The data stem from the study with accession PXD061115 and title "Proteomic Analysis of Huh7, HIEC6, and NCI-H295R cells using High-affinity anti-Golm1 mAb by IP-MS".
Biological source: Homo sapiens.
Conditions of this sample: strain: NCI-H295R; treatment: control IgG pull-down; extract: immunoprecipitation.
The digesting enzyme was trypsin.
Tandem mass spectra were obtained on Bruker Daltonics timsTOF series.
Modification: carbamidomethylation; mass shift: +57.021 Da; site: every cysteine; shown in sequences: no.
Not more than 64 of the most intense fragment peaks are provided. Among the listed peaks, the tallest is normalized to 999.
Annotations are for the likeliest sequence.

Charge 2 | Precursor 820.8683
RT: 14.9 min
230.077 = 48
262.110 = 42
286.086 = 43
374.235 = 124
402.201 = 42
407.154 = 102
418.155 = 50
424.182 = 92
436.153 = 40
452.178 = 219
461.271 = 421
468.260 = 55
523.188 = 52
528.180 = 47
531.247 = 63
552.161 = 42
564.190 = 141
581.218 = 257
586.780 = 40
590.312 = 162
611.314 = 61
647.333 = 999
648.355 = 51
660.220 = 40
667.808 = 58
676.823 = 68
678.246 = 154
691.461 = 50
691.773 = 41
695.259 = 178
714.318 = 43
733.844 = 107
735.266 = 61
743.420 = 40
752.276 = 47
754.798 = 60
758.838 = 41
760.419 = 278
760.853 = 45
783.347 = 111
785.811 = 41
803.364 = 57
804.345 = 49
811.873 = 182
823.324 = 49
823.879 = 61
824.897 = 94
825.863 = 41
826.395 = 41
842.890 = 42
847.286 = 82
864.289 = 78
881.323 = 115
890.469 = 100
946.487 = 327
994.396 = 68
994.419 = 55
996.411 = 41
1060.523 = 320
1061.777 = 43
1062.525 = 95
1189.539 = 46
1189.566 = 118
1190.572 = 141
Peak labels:
ion	m/z
y6+	647.333
y4+	461.271
y9+	946.487
y10+	1060.523
y7+	760.419
b5+	581.218
b4+	452.178
precursor-H2O++	811.873
b6+	695.259
y5+	590.312
b5-NH3+	564.190
y11+ iso1	1190.572
y3+	374.235
y11+	1189.566
b8+	881.323
y13++	733.844
int(NYE)	407.154
a4+	424.182
b8-NH3+	864.289
y12++	676.823
b7-NH3+	735.266
y12-H2O++	667.808
b9+	994.419
b7+	752.276
y11-NH3++	586.780
Proposed sequence: SSNYENGEIGESQVK
Match probability: 0.99
Runners-up: -
Calculated mass: 1639.7326 Da
Mass error: -6.4 ppm
Explained intensity: 68%
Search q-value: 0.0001
Organism: Homo sapiens
Order taken from the database: Q13-K15